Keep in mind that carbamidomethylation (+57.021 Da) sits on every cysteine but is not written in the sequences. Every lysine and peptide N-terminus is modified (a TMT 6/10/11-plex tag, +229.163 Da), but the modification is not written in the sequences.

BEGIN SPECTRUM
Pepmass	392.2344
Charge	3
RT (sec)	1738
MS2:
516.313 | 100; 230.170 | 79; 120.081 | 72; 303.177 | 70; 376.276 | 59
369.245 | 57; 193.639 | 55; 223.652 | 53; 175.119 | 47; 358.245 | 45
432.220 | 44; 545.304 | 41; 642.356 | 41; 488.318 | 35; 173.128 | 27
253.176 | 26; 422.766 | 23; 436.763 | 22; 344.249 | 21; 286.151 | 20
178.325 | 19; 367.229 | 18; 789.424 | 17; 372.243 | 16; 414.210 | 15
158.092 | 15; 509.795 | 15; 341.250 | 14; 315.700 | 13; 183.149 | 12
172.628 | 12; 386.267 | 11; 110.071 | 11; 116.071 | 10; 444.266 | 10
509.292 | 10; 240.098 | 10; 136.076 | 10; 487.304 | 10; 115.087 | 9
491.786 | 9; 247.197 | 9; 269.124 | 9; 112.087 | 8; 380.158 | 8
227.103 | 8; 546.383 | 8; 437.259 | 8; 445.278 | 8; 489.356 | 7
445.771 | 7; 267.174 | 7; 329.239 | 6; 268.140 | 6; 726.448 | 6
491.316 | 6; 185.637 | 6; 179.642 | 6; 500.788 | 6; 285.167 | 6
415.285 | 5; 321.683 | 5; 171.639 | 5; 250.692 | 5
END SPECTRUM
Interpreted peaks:
- 112.087: imm R-NH3
- 120.081: imm F
- 158.092: y1-NH3
- 175.119: y1
- 193.639: b1++
- 230.170: tag ion
- 267.174: b2++
- 285.167: y2-H2O
- 286.151: y2-NH3
- 303.177: y2
- 315.700: b3++
- 321.683: y5++
- 372.243: b4++
- 386.267: b1
- 414.210: y3-H2O
- 432.220: y3
- 436.763: b5++
- 491.786: b6-H2O++
- 500.788: b6++
- 516.313: b2-NH3
- 545.304: y4
- 642.356: y5
- 726.448: b4-NH3
- 789.424: y6
ID: RFPLEQR - 99%
Mods: only the fixed ones; Precursor error: -0.6 ppm; Bond coverage: 6 of 6; From protein: Mitochondrial disaggregase (CLPB, Q9H078); Residues whose order the peaks leave open: none

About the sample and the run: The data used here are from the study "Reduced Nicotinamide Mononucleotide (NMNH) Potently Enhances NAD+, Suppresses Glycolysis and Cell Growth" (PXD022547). The sample originates from Homo sapiens. The sample: material: cultured cells. Protease: trypsin. The peptide ions were fragmented by HCD; the mass spectrometer was Orbitrap Fusion Lumos.